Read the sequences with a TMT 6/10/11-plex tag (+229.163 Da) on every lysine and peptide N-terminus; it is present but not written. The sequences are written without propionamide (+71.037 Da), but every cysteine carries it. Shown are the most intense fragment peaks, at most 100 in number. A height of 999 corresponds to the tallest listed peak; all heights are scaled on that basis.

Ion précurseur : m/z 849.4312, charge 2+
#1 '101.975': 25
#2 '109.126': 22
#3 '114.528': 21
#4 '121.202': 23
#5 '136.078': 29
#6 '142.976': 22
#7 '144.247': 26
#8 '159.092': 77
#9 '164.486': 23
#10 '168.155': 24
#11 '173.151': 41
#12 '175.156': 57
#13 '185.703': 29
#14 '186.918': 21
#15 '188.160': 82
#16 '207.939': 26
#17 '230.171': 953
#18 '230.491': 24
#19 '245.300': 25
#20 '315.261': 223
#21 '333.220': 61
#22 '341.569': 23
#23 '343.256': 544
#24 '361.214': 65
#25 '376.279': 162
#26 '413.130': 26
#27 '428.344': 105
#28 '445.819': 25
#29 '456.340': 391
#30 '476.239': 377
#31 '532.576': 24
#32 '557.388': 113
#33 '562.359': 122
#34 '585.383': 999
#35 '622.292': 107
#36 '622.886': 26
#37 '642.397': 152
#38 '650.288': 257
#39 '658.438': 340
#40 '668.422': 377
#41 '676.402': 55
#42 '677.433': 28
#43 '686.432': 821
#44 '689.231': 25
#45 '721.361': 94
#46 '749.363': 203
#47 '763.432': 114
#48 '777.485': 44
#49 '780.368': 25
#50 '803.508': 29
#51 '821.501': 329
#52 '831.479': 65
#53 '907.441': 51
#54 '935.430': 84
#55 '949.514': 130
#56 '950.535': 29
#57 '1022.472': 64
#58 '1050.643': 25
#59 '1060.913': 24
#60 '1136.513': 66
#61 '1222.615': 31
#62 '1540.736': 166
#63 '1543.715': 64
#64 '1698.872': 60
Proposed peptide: MDCVWSNWK 99%
Chemical formula: C71[13C]8H118N16[15N]2O19S2
Calculated mass: 1696.8471 Da
Precursor mass error: +0.4 ppm
Matched intensity: 35%
Cleavages seen: 8 of 8
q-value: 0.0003
From protein: Reticulon (Rtn1, A3QM89)
Residues the ladder does not order: none
Fragment ions: 376.279: y1, 562.359: y2, 676.402: y3, 763.432: y4, 949.514: y5, 1222.615: y7, 361.214: b1, 476.239: b2, 650.288: b3, 749.363: b4, 935.430: b5, 1022.472: b6, 1136.513: b7, 333.220: a1, 622.292: a3, 721.361: a4, 907.441: a5, 159.092: imm W, 230.171: tag ion

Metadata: Sample organism: Mus musculus. Sample conditions: material: brain myelin; mixed conditions: wild type and FA2H knockout at 6, 13 and 17 months. Proteins were digested with trypsin. Spectra were acquired on LTQ Orbitrap Velos. Fragments with a clear isotope pattern were recalculated as singly charged ions.